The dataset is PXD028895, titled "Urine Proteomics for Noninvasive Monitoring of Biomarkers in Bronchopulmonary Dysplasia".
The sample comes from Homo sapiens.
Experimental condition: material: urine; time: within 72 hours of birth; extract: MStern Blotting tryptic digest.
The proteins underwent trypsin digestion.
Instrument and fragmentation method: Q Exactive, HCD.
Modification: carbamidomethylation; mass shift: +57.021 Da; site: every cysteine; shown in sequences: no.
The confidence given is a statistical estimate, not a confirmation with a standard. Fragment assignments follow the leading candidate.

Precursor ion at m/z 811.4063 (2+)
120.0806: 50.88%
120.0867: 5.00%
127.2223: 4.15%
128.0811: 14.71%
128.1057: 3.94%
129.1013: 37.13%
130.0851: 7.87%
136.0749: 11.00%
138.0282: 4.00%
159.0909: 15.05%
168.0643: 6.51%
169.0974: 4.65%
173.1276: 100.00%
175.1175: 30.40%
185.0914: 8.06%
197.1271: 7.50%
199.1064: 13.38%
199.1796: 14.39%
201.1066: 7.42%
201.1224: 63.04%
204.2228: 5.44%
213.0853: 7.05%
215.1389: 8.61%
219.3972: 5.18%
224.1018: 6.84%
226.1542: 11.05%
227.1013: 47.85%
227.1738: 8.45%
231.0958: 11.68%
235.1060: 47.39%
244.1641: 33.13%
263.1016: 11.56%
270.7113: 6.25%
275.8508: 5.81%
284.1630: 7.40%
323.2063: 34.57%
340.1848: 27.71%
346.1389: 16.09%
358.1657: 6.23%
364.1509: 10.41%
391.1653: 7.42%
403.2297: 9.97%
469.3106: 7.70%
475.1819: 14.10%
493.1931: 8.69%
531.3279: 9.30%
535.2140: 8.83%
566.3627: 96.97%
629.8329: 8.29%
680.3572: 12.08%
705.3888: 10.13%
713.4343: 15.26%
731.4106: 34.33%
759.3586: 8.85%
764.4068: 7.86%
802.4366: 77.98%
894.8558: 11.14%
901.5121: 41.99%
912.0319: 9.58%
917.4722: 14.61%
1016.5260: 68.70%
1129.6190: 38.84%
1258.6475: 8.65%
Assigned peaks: 175.12 -> y1 +R | 403.23 -> y3 +ID | 531.33 -> y4 +K | 731.41 -> y6 +AE | 802.44 -> y7 +A | 901.51 -> y8 +V | 1016.53 -> y9 +D | 1129.62 -> y10 +L | 1258.65 -> y11 +E | 629.83 -> y11^2 | 680.36 -> y12^2 +T | 263.10 -> b2 +DF | 364.15 -> b3 +T | 493.19 -> b4 +E | 346.14 -> b3-H2O | 475.18 -> b4-H2O | 235.11 -> a2 | 120.08 -> F immonium
Best candidate: DFTELDVAAEKIDR
Est. probability: 0.99
Chemical formula: C70H112N18O26
Monoisotopic mass: 1620.7995 Da
Precursor mass error: -0.9 ppm
Matched intensity: 40%
Bond coverage: 10 of 13
Source protein: Angiotensinogen (AGT, P01019)
Position in protein: 231-244
Observed mass: 1620.798 Da
Peptide ends: one end was not made by the enzyme